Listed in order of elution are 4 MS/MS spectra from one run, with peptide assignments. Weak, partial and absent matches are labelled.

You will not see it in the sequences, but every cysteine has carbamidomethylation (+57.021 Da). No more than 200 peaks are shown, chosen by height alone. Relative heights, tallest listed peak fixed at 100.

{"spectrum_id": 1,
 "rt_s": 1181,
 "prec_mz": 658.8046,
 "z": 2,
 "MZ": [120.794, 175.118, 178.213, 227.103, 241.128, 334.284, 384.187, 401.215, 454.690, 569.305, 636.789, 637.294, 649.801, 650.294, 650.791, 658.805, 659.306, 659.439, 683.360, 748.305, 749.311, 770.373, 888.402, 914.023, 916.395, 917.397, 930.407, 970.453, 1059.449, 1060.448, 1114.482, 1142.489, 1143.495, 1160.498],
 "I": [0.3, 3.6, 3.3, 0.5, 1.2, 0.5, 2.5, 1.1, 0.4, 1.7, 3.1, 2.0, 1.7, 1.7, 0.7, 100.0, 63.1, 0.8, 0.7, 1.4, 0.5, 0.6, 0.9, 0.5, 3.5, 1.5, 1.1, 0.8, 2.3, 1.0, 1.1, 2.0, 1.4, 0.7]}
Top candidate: TRECSNPAPER [very strong]
Calculated mass: 1315.5939 Da | Neutral mass: 1315.595 Da
Fragment annotation: y1 175.118, y3 401.215, y5 569.305, y7 770.373, y8 930.407, y9 1059.449, b6 748.305, b8 916.395, b10 1142.489, y3-NH3 384.187, b2-NH3 241.128, a8 888.402, parent-H2O 2+ 649.801, parent 2+ 658.805, internal PE 227.103, parent 2+ iso1 659.306, b6 iso1 749.311, b8 iso1 917.397, y9 iso1 1060.448, b10 iso1 1143.495

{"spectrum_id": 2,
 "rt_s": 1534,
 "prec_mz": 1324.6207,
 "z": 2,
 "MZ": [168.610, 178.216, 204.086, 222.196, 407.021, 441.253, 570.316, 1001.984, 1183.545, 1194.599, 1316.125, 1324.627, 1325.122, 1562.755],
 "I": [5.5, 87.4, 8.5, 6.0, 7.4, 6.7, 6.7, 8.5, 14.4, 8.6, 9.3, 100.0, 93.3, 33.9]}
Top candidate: TCSAPEPSQKPPGKPCPGPAYEHR [weak]
Neutral mass: 2647.227 Da
Fragment annotation: y18 2+ 1001.984, b11 1183.545, b15 1562.755, parent-NH3 2+ 1316.125, parent 2+ 1324.627, parent 2+ iso1 1325.122

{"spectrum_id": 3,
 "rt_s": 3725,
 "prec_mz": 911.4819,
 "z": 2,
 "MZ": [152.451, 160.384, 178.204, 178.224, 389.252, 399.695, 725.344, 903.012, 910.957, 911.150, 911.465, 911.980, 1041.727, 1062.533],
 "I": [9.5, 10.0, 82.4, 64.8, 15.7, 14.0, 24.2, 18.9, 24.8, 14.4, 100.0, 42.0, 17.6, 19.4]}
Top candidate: FKLDQKYEMHELLK [weak]
Neutral mass: 1820.949 Da
Fragment annotation: y8 1062.533, b3 389.252, b11 2+ 725.344

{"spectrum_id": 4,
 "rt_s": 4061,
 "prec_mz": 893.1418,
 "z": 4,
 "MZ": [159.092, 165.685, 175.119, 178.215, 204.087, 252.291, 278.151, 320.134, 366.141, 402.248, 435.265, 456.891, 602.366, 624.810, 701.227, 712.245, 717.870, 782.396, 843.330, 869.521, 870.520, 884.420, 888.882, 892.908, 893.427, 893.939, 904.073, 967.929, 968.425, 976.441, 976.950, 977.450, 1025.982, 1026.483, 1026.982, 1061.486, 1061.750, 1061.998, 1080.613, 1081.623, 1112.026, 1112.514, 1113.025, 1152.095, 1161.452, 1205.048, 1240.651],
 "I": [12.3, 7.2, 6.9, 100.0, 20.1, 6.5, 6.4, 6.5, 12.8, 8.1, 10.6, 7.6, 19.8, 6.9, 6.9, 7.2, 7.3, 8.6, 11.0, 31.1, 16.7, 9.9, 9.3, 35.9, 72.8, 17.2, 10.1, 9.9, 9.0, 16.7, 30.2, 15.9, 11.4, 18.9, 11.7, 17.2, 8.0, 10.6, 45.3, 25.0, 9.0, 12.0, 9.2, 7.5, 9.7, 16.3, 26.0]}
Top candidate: QCRPNGM(ox)WDGETAVCDNGAGHCPNPGISLGAVR [strong]
Calculated mass: 3568.5453 Da | Protein match: Complement C2 (EGK_14737, A0A8J8XKY4) | Species: Macaca mulatta | Neutral mass: 3568.538 Da
Fragment annotation: y1 175.119, y4 402.248, y6 602.366, y9 869.521, y9 2+ 435.265, y11 1080.613, y12 1240.651, y14 2+ 717.870, y19 2+ 976.441, y20 2+ 1025.982, y21 2+ 1061.486, y22 2+ 1112.026, y24 2+ 1205.048, y26 3+ 904.073, b9 1161.452, y19-NH3 2+ 967.929, b5-NH3 2+ 320.134, b7-NH3 843.330, parent-NH3 4+ 888.882, imm(W) 159.092, y9 iso1 870.520, y19-NH3 2+ iso1 968.425, y19 2+ iso1 976.950, y19 2+ iso2 977.450, y20 2+ iso1 1026.483, y20 2+ iso2 1026.982, y11 iso1 1081.623

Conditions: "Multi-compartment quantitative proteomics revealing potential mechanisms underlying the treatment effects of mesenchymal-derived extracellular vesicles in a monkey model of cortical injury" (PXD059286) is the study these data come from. Species: Macaca mulatta. Sample conditions: material: depleted plasma; health: cortical injury of primary motor cortex; time: 14 days after injury (before second infusion). Protein cleavage by trypsin. Instrument and fragmentation method: Orbitrap Fusion Lumos, HCD.